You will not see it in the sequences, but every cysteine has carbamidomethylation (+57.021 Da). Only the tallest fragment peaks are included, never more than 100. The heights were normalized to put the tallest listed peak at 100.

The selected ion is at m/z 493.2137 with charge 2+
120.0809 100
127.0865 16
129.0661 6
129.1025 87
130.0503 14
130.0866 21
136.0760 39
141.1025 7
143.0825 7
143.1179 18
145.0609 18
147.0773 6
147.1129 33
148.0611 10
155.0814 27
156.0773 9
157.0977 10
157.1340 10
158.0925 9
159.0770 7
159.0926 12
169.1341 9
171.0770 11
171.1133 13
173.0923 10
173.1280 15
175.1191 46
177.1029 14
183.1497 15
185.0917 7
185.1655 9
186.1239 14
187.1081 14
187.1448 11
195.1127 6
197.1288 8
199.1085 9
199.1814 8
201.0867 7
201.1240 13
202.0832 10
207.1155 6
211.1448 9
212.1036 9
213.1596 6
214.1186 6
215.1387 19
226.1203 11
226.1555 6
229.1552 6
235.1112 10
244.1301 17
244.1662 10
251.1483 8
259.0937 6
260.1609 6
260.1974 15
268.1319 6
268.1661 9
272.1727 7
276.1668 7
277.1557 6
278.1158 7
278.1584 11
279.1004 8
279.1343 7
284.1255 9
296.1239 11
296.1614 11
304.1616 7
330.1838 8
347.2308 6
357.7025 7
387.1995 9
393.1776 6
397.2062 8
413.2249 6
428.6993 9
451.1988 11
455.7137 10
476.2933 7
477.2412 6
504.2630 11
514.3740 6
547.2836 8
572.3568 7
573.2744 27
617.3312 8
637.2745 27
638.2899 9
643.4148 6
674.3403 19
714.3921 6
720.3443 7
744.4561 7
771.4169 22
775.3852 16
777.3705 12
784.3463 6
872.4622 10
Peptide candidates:
* SGGFWM[+15.9949]ER | confident, 99%
Theoretical neutral mass: 984.4124 Da | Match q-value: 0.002 | Measured neutral mass: 984.413 Da
Fragment annotation: 120.0809: imm. F; 145.0609: b2; 158.0925: y1-NH3; 159.0926: imm. W; 175.1191: y1; 202.0832: b3; 304.1616: y2; 387.1995: y3-CH4SO; 451.1988: y3; 573.2744: y4-CH4SO; 637.2745: y4; 720.3443: y5-CH4SO; 777.3705: y6-CH4SO; 784.3463: y5

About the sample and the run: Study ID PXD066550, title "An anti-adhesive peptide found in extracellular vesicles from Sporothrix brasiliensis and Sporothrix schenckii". The sample derives from Sporothrix sp. Protease used: trypsin. How were the spectra acquired? On Orbitrap Exploris 480, using HCD.